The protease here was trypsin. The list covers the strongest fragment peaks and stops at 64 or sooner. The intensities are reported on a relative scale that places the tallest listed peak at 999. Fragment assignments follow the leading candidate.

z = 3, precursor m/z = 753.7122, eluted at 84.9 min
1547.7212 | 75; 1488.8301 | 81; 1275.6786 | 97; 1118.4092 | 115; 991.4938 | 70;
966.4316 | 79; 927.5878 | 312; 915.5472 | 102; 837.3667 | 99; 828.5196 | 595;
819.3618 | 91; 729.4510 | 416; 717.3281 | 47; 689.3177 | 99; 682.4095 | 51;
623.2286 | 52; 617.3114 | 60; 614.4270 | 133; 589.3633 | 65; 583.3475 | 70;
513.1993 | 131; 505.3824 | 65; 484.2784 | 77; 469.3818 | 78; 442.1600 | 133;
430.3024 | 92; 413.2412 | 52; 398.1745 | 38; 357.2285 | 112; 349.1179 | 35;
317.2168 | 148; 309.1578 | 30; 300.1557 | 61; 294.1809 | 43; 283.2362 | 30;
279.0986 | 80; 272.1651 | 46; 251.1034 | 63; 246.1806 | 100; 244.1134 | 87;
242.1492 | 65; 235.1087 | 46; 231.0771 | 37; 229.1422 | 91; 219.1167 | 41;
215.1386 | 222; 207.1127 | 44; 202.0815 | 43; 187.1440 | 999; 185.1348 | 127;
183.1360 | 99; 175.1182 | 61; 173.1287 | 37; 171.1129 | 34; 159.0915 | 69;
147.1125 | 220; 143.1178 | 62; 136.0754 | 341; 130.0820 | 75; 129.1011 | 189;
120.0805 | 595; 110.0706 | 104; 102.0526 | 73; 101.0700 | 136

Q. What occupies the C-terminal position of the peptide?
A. K, that is, lysine.

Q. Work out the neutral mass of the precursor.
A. 2258.115 Da [(m/z − 1.00728) × 3].

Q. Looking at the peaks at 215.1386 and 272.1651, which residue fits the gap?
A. Spacing 57.0265 -> glycine (G), residue mass 57.0215.

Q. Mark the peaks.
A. 147.11 (y1) | 246.18 (y2) | 317.22 (y3) | 430.30 (y4) | 614.43 (y6) | 729.45 (y7) | 828.52 (y8) | 927.59 (y9) | 1275.68 (y12) | 215.14 (b2) | 272.17 (b3) | 837.37 (b8) | 129.10 (y1-H2O) | 819.36 (b8-H2O) | 966.43 (b9-H2O) | 187.14 (a2) | 143.12 (internal-IG-CO) | 171.11 (internal-IG) | 202.08 (internal-SN) | 207.11 (internal-FS-CO) | 235.11 (internal-FS) | 300.16 (internal-DAL) | 349.12 (internal-SNM(+15.99)) | 413.24 (internal-DALL) | 120.08 (F immonium)

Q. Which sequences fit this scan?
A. TIGSDSEFFSNM(+15.99)VVDALLAVK
Certainty: confident, 99%